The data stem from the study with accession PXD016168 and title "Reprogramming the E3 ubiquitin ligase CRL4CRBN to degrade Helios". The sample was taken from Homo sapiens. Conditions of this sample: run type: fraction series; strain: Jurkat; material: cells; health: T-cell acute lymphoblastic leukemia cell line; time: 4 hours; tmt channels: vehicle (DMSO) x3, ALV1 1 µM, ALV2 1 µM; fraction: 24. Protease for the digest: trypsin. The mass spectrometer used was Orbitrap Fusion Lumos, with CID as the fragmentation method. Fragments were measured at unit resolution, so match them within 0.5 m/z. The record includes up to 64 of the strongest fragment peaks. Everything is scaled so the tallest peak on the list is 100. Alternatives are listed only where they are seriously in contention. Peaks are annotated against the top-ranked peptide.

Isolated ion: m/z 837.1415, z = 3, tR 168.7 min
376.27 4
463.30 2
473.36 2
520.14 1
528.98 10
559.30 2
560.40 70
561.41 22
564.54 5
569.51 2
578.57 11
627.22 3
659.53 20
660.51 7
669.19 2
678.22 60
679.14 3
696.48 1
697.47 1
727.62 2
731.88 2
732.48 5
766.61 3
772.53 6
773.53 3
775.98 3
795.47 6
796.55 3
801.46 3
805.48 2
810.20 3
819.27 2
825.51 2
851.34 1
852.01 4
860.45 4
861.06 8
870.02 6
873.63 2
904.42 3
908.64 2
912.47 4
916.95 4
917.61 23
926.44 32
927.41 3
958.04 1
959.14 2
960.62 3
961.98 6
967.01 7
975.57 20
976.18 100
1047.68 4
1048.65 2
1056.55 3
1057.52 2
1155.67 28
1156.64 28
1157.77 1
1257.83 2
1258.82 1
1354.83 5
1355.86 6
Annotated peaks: {"y1 +K(tmt)": 376.27, "y2 +S": 463.30, "y3 +P": 560.40, "y4 +V": 659.53, "y5 +L": 772.53, "y6 +T": 873.63, "y7 +S": 960.62, "y8 +S": 1047.68, "y10 +PI": 1257.83, "y11 +P": 1354.83, "y11^2": 678.22, "b7": 1056.55, "b7^2": 528.98, "b8 +V": 1155.67, "b8^2": 578.57, "b11^2 +PPI": 731.88, "b15^2": 926.44, "b16^2 +V": 975.57, "b14-H2O^2": 860.45, "y3 iso1": 561.41, "y4 iso1": 660.51, "y5 iso1": 773.53, "y8 iso1": 1048.65, "b7 iso1": 1057.52, "y10 iso1": 1258.82}
ID: (tmt)-LSSWHTDVPPISSTLVPSK(tmt) (0.99)
Mods: a TMT 6/10/11-plex tag on the N-terminus and a TMT 6/10/11-plex tag on K19
Molecular formula: C109[13C]8H187N25[15N]2O33
Precursor mass error: +1.3 ppm
Intensity explained: 55%
Bonds covered: 11 of 18
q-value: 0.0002
Protein: Centrosomal protein of 97 kDa (CEP97, Q8IW35)
Protein positions: 646-664
Organism: Homo sapiens
Precursor neutral mass: 2508.403 Da
Order not fixed by the main ion series: L1-D7, P10-I11